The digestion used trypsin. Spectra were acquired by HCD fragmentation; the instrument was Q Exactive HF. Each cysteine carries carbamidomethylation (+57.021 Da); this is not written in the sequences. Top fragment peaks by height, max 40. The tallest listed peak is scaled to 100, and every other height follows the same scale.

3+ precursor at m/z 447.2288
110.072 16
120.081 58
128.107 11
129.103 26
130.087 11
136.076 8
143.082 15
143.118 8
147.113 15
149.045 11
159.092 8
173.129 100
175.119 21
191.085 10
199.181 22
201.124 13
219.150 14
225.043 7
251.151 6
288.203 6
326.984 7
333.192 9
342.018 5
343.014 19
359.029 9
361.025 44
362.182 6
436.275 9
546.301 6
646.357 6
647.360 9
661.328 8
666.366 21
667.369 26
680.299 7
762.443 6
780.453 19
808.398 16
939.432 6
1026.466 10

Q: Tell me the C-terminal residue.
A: K, that is, lysine.

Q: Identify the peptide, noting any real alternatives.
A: SIISMFDRENK (confident)

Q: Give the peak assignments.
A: {"imm(F)": 120.081, "y1-H2O": 129.103, "y1-NH3": 130.087, "y1": 147.113, "a2": 173.129, "b2": 201.124, "y4": 546.301, "y5": 661.328, "y6": 808.398, "y7": 939.432, "y8": 1026.466}

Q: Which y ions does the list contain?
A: y1, y4, y5, y6, y7 and y8.

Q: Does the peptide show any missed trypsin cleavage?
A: The chain stayed uncut after R8, which makes 1.

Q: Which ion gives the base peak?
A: At m/z 173.129: a2, corresponding to the first 2 residues (SI), charge 1+, minus CO.